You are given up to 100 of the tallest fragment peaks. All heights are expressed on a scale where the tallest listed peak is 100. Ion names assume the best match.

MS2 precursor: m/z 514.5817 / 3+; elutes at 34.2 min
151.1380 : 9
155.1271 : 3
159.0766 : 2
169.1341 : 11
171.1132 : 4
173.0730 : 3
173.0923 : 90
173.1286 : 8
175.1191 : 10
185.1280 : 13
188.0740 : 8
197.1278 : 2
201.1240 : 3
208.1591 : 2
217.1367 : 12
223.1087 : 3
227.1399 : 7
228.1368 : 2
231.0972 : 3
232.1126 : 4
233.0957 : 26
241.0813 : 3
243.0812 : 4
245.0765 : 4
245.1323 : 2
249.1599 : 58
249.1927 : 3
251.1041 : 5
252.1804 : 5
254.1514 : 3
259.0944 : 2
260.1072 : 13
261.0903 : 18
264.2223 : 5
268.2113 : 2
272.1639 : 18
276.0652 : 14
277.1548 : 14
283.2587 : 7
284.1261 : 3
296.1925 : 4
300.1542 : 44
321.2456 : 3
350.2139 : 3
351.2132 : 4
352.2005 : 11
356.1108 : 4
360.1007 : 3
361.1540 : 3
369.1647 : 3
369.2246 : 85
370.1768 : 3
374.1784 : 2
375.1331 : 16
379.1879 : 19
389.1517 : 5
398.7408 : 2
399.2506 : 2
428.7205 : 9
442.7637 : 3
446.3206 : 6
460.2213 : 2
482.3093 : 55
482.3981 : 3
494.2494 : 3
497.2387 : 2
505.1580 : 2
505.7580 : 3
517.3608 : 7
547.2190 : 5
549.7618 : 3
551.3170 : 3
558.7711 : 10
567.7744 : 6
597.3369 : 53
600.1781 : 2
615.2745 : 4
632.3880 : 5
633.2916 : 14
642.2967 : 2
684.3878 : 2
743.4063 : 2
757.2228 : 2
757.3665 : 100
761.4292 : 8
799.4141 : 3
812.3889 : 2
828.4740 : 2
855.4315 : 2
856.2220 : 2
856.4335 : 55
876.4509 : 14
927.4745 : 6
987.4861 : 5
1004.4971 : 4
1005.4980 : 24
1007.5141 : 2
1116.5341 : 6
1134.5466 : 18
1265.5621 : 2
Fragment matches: a2 (249.1599); y8 (1005.4980); y9 (1134.5466); b2 (277.1548); y10++ (633.2916); y7 (876.4509); y9-H2O++ (558.7711); y1 (151.1380); y6 (761.4292); y4 (517.3608); y2 (283.2587); y3 (446.3206); y9-H2O (1116.5341); y9++ (567.7744); y8-H2O (987.4861); y5 (632.3880); y8-H2O++ (494.2494); internal-MEED (505.1580)
Likeliest peptide: YLMEEDEDAYK(+4.03)K(+4.03), high
Modifications: a SILAC label on K11 and a SILAC label on K12
Molecular formula: C67H92[2H]8N14O25S
Intensity explained: 20%
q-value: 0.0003
Source protein: Large ribosomal subunit protein uL18 (RPL5, P46777)
Measured neutral mass: 1540.723 Da
Order not shown by the fragments: Y1-L2

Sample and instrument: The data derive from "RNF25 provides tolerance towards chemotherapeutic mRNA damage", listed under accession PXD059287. Sample origin: Homo sapiens. Experimental condition: strain: HAP1; material: cells; dose: 5 µM; time: 4 hours; extract: diGly (ubiquitin remnant) peptide enrichment. Digest: trypsin. Mass spectrometer Q Exactive Plus, fragmentation HCD.